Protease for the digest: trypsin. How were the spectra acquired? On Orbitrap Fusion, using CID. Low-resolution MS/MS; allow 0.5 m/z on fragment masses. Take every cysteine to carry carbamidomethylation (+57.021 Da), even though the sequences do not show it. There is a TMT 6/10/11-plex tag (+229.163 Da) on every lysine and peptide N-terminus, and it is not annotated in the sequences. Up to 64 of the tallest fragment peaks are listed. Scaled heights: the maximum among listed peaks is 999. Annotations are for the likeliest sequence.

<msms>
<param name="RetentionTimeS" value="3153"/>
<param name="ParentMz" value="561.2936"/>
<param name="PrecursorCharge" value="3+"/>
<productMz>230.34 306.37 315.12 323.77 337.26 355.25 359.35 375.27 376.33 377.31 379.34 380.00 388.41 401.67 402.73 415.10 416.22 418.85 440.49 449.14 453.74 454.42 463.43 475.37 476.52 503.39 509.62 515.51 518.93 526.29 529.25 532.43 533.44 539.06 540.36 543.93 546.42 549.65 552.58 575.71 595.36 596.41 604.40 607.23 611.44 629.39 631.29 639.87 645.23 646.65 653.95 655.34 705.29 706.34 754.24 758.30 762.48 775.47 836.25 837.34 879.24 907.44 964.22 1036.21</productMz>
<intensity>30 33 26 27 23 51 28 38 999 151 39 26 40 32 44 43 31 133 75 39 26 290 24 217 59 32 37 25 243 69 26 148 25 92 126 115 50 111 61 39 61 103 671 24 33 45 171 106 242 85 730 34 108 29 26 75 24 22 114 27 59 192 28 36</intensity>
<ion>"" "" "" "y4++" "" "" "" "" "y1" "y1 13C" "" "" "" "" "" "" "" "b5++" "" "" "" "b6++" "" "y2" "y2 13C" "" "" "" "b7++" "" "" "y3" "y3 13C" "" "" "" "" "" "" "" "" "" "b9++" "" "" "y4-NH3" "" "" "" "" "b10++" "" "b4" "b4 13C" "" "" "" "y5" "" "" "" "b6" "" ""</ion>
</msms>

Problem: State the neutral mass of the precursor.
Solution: The value is 1680.859 Da, the product of (m/z − 1.00728) and 3.

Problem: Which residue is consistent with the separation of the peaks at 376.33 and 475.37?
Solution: The gap amounts to 99.04; the matching residue is valine (V) at residue mass 99.07.

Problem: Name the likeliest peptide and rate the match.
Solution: SVCEMAENGVK
ID confidence: 99%

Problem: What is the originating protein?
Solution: Perilipin-2 (PLIN2, Q99541), residues 45 to 55.

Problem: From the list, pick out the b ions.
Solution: b4, b5, b6, b7, b9 and b10.

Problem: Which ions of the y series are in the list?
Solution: y1, y2, y3, y4 and y5.

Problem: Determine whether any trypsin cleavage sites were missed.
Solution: No.